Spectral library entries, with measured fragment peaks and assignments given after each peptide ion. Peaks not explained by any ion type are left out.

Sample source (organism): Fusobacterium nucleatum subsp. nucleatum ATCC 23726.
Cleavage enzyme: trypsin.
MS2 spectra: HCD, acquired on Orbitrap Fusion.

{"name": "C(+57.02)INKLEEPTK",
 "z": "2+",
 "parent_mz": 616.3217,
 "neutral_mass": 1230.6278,
 "mz": [958.523,941.500,887.432,870.409,844.479,758.389,716.385,629.346,612.323,611.335,607.812,607.319,603.300,585.290,516.261,474.257,456.247,388.166,356.230,345.214,327.203,274.123,248.161,246.128,243.146,230.150,199.108,171.113,147.113,133.043,130.086,129.102],
 "intensity": [29,5,11,4,13,8,21,7,5,6,6,5,11,5,4,10,16,9,4,46,7,16,31,100,13,9,7,6,33,25,19,47],
 "ion": ["y8","y8-17","b7","b7-17","y7","b6","y6","b5","b5-17","b5-18","precursor-17^2+","precursor-18^2+","y5","y5-18","b4","y4","y4-18","b3","int(INK)","y3","y3-18","b2","y2","a2","int(NK)","y2-18","int(PT)","int(PT-28)","y1","a1","y1-17","y1-18"]}
ID confidence: 99%

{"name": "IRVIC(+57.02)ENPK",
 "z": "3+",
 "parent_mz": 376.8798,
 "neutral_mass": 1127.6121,
 "mz": [647.282,487.251,482.346,469.241,454.350,404.124,369.261,358.209,341.266,341.182,270.193,254.125,253.166,244.166,226.155,147.113,133.043,130.086,129.102,112.087],
 "intensity": [10,5,18,8,23,12,42,8,54,10,83,17,100,86,21,42,28,28,57,8],
 "ion": ["y5","y4","b4","y4-18","a4","int(C(+57.02)EN)","b3","y3","a3","y3-17","b2","y6^3+","b2-17","y2","y2-18","y1","C(cam) immonium","y1-17","y1-18","R-17 immonium"]}
ID confidence: 99%

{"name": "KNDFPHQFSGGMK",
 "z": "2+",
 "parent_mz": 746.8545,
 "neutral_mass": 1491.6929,
 "mz": [1364.605,1250.565,1215.555,1135.537,988.469,971.450,970.459,891.416,867.412,754.357,739.350,737.333,736.347,626.298,608.283,597.279,510.247,505.242,494.738,488.215,479.229,477.247,446.212,392.197,377.146,363.178,358.173,341.146,340.162,335.176,278.154,266.125,243.146,235.119,230.078,226.119,207.124,202.083,147.113,130.086,129.102],
 "intensity": [10,12,8,15,100,7,11,37,6,34,14,26,11,46,10,8,11,14,12,10,31,18,14,20,14,19,22,19,11,10,14,8,11,33,14,13,6,7,31,21,64],
 "ion": ["y12","y11","b11","y10","y9","y9-17","y9-18","y8","b7","y7","b6","y7-17","y7-18","y6","b11^2+","int(PHQFS)","int(FPHQ)","b4","y9^2+","b4-17","y5","a4","y8^2+","y4","int(NDF)","int(PHQ)","b3","b3-17","b3-18","y3","y2","int(HQ)","b2","int(PH)","int(ND)","b2-17","int(PH-28)","int(SGG)","y1","y1-17","y1-18"]}
ID confidence: 99%

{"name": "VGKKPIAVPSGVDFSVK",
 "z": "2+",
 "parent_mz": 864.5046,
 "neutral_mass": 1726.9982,
 "mz": [1315.726,1105.593,1034.553,935.484,917.475,855.990,855.495,793.533,791.947,791.449,777.953,595.312,480.282,456.210,413.288,381.251,314.219,285.193,282.181,257.198,147.113],
 "intensity": [68,18,14,100,9,67,30,13,24,22,15,11,17,24,13,17,12,18,15,19,33],
 "ion": ["y13","y11","y10","y9","y9-18","precursor-17^2+","precursor-18^2+","b8","b16^2+ isotope","b16^2+","y15-17^2+","y5","y4","int(PSGVD)","b4","int(PIAV)","int(GKK)","b3","int(PIA)","a3","y1"]}
ID confidence: 99%

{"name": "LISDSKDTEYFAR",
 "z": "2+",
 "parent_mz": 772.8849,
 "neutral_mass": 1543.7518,
 "mz": [1431.681,1318.595,1300.588,1231.562,1116.535,1099.516,1098.523,1029.503,901.408,884.389,883.397,786.381,716.344,685.333,659.802,650.796,616.284,558.771,556.290,549.766,515.255,393.226,376.199,331.163,316.151,314.208,313.152,298.141,290.099,246.157,229.130,227.176,216.135,203.067,201.124,199.181,198.124,175.119,158.093,136.076],
 "intensity": [4,83,11,19,46,4,4,24,95,5,7,75,8,16,23,5,5,20,33,4,10,10,5,6,4,3,6,4,7,7,5,26,18,11,6,100,5,23,4,15],
 "ion": ["y12","y11","y11-18","y10","y9","y9-17","y9-18","y8","y7","y7-17","y7-18","y6","y12^2+","y5","y11^2+","y11-18^2+","y10^2+","y9^2+","y4","y9-18^2+","y8^2+","y3","y3-17","int(DSK)","int(ISD)","b3","int(DSK-18)","int(ISD-18)","int(SDS)","y2","y2-17","b2","int(SK)","int(SD)","int(IS)","a2","int(SK-18)","y1","y1-17","Y immonium"]}
ID confidence: 99%